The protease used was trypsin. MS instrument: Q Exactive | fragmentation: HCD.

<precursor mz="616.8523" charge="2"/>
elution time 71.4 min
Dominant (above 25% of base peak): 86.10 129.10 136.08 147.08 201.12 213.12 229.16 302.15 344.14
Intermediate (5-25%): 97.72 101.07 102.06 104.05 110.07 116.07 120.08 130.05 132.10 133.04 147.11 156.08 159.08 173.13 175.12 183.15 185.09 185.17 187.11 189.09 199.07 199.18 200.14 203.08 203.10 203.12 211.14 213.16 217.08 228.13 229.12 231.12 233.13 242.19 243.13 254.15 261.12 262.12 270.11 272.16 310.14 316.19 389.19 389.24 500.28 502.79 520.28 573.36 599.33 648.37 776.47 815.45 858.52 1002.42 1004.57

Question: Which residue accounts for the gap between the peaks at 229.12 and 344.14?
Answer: The spacing comes out at 115.02. That corresponds to aspartate (D), residue mass 115.03.

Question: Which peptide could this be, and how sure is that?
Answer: DLDLKKPIYQ (confident)

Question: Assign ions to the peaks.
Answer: L/I immonium (86.10), a2 (201.12), y1 (147.08), Y immonium (136.08), b3 (344.14), y2 (310.14), b2 (229.12), y1-NH3 (130.05), y6 (776.47), y5 (648.37), y4 (520.28), y8 (1004.57), y8++ (502.79), Q immonium (101.07)

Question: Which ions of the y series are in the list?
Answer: y1, y2, y4, y5, y6 and y8.

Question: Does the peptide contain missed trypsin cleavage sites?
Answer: The peptide has 1, after K5.

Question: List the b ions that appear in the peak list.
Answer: b2 and b3.

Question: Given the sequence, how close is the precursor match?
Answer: The theoretical value, m/z 616.8479, yields a relative error of +7.1 ppm.